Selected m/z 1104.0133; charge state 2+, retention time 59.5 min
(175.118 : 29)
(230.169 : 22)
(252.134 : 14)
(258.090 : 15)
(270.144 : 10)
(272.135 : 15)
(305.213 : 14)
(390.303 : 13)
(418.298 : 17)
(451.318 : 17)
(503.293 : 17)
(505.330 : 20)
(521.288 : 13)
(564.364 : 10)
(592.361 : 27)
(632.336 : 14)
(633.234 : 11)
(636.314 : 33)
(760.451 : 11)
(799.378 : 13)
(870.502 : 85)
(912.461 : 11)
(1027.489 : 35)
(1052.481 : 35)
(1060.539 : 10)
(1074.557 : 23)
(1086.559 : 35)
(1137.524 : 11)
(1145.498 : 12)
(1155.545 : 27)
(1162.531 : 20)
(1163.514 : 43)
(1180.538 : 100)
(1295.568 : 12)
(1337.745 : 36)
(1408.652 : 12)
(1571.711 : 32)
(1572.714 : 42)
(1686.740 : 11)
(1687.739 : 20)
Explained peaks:
- y1 +R, 175.12
- y4 +TIN, 503.29
- y5 +E, 632.34
- y8 +PC(cam)Y, 1052.48
- y9 +Q, 1180.54
- y10 +D, 1295.57
- y11 +L, 1408.65
- y12 +Y, 1571.71
- y13 +D, 1686.74
- b2 +(tmtpro)-TD, 521.29
- b3 +D, 636.31
- b4 +Y, 799.38
- b5 +L, 912.46
- b6 +D, 1027.49
- b7 +Q, 1155.55
- y2-NH3, 272.14
- y9-H2O, 1162.53
- y9-NH3, 1163.51
- PC(cam) internal, 258.09
- intact tag, 305.21
- y12 iso1, 1572.71
- y13 iso1, 1687.74
Hits:
- (tmtpro)-TDDYLDQPC(cam)YETINR, probability 99%
Explained intensity: 60%
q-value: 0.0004
Protein match: Rab GDP dissociation inhibitor beta (GDI2, P50395)
Location: 194-208
Observed mass: 2206.012 Da

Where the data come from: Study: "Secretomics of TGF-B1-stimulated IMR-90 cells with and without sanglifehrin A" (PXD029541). The sample analysed here came from Homo sapiens. Sample details: strain: IMR-90; material: lung fibroblast culture supernatant (secretome); method: TMT multiplexed, Orbitrap Fusion Lumos; extract: tryptic peptides. The proteins underwent trypsin digestion.